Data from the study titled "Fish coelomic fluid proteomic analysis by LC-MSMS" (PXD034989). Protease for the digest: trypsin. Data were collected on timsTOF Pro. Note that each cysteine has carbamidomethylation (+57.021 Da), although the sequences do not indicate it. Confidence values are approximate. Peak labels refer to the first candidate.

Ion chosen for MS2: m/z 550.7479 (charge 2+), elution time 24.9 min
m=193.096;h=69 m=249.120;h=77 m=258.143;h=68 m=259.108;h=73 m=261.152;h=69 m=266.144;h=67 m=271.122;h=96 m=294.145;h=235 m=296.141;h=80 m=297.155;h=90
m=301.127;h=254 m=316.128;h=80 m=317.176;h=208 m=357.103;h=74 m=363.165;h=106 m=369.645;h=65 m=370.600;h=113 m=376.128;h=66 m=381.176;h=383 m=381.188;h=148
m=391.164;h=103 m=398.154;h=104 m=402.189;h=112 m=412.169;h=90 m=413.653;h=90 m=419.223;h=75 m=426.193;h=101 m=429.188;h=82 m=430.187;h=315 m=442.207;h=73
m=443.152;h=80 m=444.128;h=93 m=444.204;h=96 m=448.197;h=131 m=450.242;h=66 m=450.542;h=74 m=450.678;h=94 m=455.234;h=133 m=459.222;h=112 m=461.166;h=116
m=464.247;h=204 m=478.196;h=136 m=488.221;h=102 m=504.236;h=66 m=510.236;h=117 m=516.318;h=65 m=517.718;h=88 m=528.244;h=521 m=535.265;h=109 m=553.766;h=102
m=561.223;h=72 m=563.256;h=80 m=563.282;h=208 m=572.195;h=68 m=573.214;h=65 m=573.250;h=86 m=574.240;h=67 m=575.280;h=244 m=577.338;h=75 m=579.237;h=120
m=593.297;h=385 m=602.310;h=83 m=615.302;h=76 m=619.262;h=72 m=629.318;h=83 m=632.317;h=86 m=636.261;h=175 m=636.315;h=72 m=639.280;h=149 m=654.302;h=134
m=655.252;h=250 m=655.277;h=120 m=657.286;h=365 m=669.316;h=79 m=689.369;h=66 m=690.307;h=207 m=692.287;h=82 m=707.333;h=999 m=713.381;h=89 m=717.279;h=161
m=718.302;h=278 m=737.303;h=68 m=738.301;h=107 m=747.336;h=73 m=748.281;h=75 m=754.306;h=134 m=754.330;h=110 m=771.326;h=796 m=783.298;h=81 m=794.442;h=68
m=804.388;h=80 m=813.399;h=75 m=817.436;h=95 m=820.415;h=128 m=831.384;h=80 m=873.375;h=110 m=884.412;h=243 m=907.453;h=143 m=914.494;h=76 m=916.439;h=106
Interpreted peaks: 294.145 y2 +M(ox)K; 381.176 y3 +S; 528.244 y4 +F; 657.286 y5 +E; 771.326 y6 +N; 884.412 y7 +L; 444.204 b4; 573.250 b5 +E; 317.176 y3-64; 363.165 y3-18; 464.247 y4-64; 510.236 y4-18; 639.280 y5-18; 707.333 y6-64; 754.306 y6-17; 820.415 y7-64; 426.193 b4-18
Peptide call: ESLNEFSM(ox)K
ID confidence: 0.99
Modified residues: oxidation on M8 | Formula: C46H73N11O18S | Error: -3.9 ppm | Matched intensity: 35% | Bond coverage: 6 of 8 | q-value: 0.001 | Neutral mass: 1099.481 Da | Order not fixed by the main ion series: E1-S2, M8-K9